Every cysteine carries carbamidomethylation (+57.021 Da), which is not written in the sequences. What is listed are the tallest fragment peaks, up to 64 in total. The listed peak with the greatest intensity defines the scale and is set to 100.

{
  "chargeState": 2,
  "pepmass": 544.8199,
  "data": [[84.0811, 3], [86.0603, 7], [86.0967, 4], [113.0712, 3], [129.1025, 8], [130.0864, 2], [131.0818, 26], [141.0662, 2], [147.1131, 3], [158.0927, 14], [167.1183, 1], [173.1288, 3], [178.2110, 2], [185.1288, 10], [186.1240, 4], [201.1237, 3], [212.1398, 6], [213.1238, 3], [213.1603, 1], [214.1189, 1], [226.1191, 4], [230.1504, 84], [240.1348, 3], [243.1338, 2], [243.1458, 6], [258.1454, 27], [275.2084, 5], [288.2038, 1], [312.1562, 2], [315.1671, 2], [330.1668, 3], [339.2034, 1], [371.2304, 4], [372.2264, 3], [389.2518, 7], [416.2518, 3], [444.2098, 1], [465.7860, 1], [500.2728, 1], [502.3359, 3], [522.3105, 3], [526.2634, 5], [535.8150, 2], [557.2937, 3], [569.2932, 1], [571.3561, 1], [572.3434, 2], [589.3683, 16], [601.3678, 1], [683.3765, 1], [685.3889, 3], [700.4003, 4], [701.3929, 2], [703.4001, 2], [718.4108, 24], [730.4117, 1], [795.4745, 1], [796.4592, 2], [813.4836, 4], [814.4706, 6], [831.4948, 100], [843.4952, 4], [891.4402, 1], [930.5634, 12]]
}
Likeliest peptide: unidentified
Neutral mass: 1087.625 Da

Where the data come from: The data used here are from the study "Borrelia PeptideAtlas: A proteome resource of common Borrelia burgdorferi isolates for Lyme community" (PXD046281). The sample originates from Borreliella burgdorferi. Conditions of this sample: run type: fraction series; strain: B31-5A4; extract: total proteome, high pH reversed-phase fractionation; fraction: fraction 2.